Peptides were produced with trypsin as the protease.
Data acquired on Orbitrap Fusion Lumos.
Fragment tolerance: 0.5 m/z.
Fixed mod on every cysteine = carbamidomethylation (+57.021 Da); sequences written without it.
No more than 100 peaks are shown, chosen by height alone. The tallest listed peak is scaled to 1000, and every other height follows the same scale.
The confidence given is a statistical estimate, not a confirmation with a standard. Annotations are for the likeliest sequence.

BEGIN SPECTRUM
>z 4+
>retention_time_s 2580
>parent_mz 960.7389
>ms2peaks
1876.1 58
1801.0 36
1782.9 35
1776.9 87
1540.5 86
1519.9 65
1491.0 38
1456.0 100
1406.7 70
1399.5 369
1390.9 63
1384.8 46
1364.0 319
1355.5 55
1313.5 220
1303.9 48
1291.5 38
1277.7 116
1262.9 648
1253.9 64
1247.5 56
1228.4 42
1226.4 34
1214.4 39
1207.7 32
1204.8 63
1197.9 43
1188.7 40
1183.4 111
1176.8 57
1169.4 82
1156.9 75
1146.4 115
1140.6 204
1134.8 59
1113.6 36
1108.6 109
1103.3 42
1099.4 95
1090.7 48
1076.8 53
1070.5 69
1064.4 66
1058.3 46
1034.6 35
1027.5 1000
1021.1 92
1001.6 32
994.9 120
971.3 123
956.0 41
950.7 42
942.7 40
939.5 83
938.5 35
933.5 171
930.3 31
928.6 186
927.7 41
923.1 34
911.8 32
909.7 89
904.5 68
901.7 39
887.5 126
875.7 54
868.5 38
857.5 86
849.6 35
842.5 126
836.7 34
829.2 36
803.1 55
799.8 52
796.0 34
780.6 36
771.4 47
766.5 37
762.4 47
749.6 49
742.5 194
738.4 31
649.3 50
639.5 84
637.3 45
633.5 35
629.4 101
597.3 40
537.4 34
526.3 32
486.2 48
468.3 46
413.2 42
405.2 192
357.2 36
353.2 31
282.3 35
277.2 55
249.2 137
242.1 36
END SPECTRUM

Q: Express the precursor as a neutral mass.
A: Take the m/z, subtract 1.00728, multiply what remains by 4, and you get 3838.926 Da.

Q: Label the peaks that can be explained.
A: 629.4 is y5, 742.5 is y6, 857.5 is y7, 928.6 is y8, 1027.5 is y9, 1140.6 is y10, 1277.7 is y11, 639.5 is y11++, 1406.7 is y12, 1519.9 is y13, 796.0 is y14++, 1776.9 is y16, 1876.1 is y17, 1099.4 is y20++, 1214.4 is y22++, 1262.9 is y23++, 1313.5 is y24++, 1364.0 is y25++, 909.7 is y25+++, 1399.5 is y26++, 933.5 is y26+++, 1456.0 is y27++, 1108.6 is y31+++, 277.2 is b2, 405.2 is b3, 633.5 is b5, 762.4 is b6, 249.2 is a2, 842.5 is y23+++ or b7-NH3, 994.9 is y18++ or y28+++

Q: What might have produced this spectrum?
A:
#1 YIQIDEPALATTPDDHAIVGEALEHIVADIPEEVR: firm